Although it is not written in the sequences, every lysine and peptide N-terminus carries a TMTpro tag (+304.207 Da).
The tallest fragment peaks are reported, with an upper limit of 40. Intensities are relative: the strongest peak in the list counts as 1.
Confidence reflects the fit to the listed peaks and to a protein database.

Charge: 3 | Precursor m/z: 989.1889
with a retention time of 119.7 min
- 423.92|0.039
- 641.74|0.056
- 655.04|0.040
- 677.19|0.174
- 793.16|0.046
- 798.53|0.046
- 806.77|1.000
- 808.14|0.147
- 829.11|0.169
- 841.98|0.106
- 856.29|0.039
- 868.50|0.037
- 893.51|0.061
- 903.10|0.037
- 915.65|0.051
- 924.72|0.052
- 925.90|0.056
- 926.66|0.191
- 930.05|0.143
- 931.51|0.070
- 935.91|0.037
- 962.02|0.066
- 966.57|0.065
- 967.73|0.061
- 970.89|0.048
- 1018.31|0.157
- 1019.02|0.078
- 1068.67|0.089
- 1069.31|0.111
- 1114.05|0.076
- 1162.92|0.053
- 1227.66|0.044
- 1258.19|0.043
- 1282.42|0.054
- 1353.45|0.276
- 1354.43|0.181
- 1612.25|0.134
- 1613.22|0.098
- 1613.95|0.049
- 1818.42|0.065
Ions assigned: 806.77: y11++, 841.98: y12++ +A, 926.66: y14++ +PA, 1018.31: y16++ +PS, 1069.31: y17++ +T, 829.11: b5+, 1282.42: b10+, 641.74: b10++, 1353.45: b11+ +A, 677.19: b11++, 925.90: b16++, 1258.19: b21++, 856.29: y4-H2O+, 1354.43: b11+ isotope
Possible peptides:
  IQPSVTPSPAAPPSTDQLM[Oxidation]M[Oxidation]EK, probability 0.60
  other, probability 0.40
Measured neutral mass: 2964.545 Da

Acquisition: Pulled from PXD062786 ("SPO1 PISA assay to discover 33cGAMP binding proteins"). The sample is from Bacillus phage SPO1. Sample conditions: material: phage-infected cell lysate; extract: soluble protein after heat treatment (PISA); multiplexed conditions: buffer control, 3′3′-cGAMP 200 µM, 3′3′-cGG 200 µM; heat gradient 48–58 °C. The sample was digested using trypsin. Instrument = Orbitrap Eclipse; fragmentation = CID. Fragment tolerance: 0.5 m/z.